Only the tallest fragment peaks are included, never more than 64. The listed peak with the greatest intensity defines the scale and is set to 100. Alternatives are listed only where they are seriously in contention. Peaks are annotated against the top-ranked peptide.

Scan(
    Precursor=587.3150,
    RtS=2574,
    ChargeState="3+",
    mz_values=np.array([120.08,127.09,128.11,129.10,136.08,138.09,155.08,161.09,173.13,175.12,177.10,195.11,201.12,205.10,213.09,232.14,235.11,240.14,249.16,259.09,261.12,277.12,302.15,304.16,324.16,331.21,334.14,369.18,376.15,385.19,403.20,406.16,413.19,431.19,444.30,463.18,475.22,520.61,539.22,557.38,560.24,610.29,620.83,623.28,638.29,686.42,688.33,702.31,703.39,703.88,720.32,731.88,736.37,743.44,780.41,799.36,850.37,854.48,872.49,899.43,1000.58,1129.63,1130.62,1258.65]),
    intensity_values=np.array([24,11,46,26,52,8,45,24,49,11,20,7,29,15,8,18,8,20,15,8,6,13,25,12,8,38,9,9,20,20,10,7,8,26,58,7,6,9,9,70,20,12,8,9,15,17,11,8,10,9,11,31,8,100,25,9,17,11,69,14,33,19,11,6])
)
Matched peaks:
y2 +RG: 232.14
y3 +V: 331.21
y4 +L: 444.30
y5 +L: 557.38
y6 +E: 686.42
y7 +G: 743.44
y8 +E: 872.49
y9 +K: 1000.58
y10 +E: 1129.63
y13^2 +GFE: 731.88
y14^2 +P: 780.41
y14^3: 520.61
b2 +VT: 201.12
y8-H2O: 854.48
y11-H2O^2: 620.83
a2: 173.13
internal PG-CO: 127.09
internal PG: 155.08
internal GF-CO: 177.10
internal GF: 205.10
internal EE: 259.09
internal FE: 277.12
internal PGF: 302.15
internal GFE: 334.14
internal TPGF: 403.20
internal FEE: 406.16
internal PGFE: 431.19
internal GFEE: 463.18
internal PGFEE: 560.24
internal PGFEEK: 688.33
imm F: 120.08
Interpretation: VTPGFEEKEGELLVRG (0.99)
Modifications: none; Theoretical neutral mass: 1758.9152 Da; Mass error: +4.5 ppm; Intensity explained: 64%; From protein: Malonate--CoA ligase ACSF3, mitochondrial (ACSF3, Q4G176); Location: 414-429; Taxon: Homo sapiens; Precursor neutral mass: 1758.923 Da; Order not shown by the fragments: V1-T2, G4-E6, R15-G16

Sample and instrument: Biological source: Homo sapiens. Fragmentation | HCD.